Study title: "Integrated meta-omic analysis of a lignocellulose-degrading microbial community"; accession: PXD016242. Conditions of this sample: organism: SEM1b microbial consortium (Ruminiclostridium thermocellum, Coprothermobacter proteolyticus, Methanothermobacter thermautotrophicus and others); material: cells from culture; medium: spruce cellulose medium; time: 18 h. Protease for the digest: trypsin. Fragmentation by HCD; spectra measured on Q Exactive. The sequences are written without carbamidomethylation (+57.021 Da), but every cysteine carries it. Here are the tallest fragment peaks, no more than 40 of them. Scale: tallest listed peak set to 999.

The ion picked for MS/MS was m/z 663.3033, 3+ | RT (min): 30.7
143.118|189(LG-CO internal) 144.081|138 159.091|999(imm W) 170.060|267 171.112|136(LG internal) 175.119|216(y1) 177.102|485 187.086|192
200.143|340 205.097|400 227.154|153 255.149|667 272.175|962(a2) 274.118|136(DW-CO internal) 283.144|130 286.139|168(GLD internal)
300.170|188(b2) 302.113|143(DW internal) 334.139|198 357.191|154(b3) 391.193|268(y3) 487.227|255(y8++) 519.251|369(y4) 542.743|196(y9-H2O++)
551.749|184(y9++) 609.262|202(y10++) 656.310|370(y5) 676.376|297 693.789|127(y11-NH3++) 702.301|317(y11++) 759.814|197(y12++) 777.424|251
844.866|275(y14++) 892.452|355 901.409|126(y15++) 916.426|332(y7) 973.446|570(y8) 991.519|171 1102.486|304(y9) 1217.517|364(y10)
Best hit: WLGLDWDEGPYHQSER
P(correct): 0.99
Modified residues: none | Elemental formula: C90H122N24O28 | Error: +1.0 ppm | Matched intensity: 66% | Bonds covered: 13 of 15 | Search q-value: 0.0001 | Species: Coprothermobacter proteolyticus | Precursor neutral mass: 1986.888 Da | Order not fixed by the main ion series: P10-Y11, S14-E15